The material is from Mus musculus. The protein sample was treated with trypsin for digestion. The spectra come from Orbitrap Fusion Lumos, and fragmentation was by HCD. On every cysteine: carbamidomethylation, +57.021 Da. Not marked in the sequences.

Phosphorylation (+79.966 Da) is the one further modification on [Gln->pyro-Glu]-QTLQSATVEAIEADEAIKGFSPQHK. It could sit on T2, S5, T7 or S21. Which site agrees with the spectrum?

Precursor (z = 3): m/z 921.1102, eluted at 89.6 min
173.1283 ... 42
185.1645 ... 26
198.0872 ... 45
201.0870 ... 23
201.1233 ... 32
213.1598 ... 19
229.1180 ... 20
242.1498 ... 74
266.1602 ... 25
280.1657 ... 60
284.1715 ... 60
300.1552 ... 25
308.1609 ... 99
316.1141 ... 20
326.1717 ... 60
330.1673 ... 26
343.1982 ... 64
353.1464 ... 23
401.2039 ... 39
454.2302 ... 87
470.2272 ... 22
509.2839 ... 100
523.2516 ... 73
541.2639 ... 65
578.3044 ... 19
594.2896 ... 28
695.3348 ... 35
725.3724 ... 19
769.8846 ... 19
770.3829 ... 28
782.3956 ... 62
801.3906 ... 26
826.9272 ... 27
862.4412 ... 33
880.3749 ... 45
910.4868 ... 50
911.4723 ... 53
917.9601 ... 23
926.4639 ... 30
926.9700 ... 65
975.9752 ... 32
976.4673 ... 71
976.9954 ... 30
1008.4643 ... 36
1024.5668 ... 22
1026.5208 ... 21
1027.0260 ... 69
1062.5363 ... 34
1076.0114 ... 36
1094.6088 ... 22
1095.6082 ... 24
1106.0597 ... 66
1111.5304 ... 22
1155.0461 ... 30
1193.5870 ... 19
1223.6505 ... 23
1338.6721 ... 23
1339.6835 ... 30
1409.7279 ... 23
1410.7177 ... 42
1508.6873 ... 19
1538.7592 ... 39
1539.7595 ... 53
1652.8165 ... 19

The answer is S21, corresponding to [Gln->pyro-Glu]-QTLQSATVEAIEADEAIKGFS[Phospho]PQHK. The evidence from y7 at 880.3749 and y8 at 1008.4643 fits S21 and not T7. The signal assigned to b5 at 541.2639, y7 at 880.3749 and y8 at 1008.4643 is compatible with S21 and not with S5. Placement on S21 fits b3 at 326.1717, b4 at 454.2302 and b5 at 541.2639; placement on T2 does not.

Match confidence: 99%
Marked peaks:
- 284.1715: y2
- 509.2839: y4
- 880.3749: y7
- 1008.4643: y8
- 326.1717: b3
- 454.2302: b4
- 541.2639: b5
- 266.1602: y2-H2O
- 578.3044: y5-H3PO4
- 725.3724: y6-H3PO4
- 782.3956: y7-H3PO4
- 910.4868: y8-H3PO4
- 1094.6088: y10-H3PO4
- 1223.6505: y11-H3PO4
- 1338.6721: y12-H3PO4
- 1409.7279: y13-H3PO4
- 1538.7592: y14-H3PO4
- 769.8846: y14-H3PO4++
- 926.4639: y17-H3PO4++
- 1026.5208: y19-H3PO4++
- 308.1609: b3-H2O
- 523.2516: b5-H2O
- 594.2896: b6-H2O
- 695.3348: b7-H2O
- 173.1283: int(TV-CO)
- 201.0870: int(EA)
- 201.1233: int(TV)
- 229.1180: int(VE)
- 242.1498: int(LQ)
- 300.1552: int(VEA)
- 316.1141: int(EAD)
- 330.1673: int(TVE)
- 343.1982: int(TLQ)
- 401.2039: int(ATVE)
- 770.3829: y14-H3PO4++ iso1
- 926.9700: y17-H3PO4++ iso1
- 1095.6082: y10-H3PO4 iso1
- 1339.6835: y12-H3PO4 iso1
- 1539.7595: y14-H3PO4 iso1